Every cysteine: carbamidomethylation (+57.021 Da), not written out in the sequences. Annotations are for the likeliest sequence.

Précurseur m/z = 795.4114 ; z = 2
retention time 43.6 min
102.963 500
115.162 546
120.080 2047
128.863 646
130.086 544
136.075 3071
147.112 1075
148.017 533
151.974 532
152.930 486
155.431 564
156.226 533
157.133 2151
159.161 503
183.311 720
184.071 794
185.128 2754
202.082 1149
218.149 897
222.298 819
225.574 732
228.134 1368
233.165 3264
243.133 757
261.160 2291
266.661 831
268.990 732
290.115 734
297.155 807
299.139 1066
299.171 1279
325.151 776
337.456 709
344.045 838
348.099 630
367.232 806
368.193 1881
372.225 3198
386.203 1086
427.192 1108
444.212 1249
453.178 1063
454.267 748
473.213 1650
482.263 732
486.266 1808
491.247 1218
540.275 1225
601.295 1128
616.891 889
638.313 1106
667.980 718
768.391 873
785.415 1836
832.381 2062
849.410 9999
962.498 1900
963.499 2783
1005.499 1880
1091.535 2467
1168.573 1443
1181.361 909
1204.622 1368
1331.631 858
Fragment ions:
y1 +K 147.112
y4 +NTE 491.247
y5 +F 638.313
y7 +PN 849.410
y8 +L 962.498
y9 +E 1091.535
y10 +L 1204.622
b2 +AL 185.128
b3 +N 299.171
b4 +S 386.203
y1-NH3 130.086
y7-NH3 832.381
b4-H2O 368.193
b5-NH3 482.263
a2 157.133
int(PNFN) 473.213
F immonium 120.080
Candidates, best first: {"ALNSLELPNFNTEK": "99%"}
PTMs: none | Molecular formula: C70H112N18O24 | Monoisotopic mass: 1588.8097 Da | Precursor mass error: -0.9 ppm

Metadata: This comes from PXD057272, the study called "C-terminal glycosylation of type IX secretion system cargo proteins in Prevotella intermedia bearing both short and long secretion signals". The sample was obtained from Prevotella intermedia ATCC 25611 = DSM 20706. Sample conditions: strain: ATCC 25611; medium: brain-heart infusion and tryptic soy broth with hemin, vitamin K and cysteine; time: 24 h growth. Protein cleavage by trypsin. The measurements were made on Orbitrap Fusion Lumos.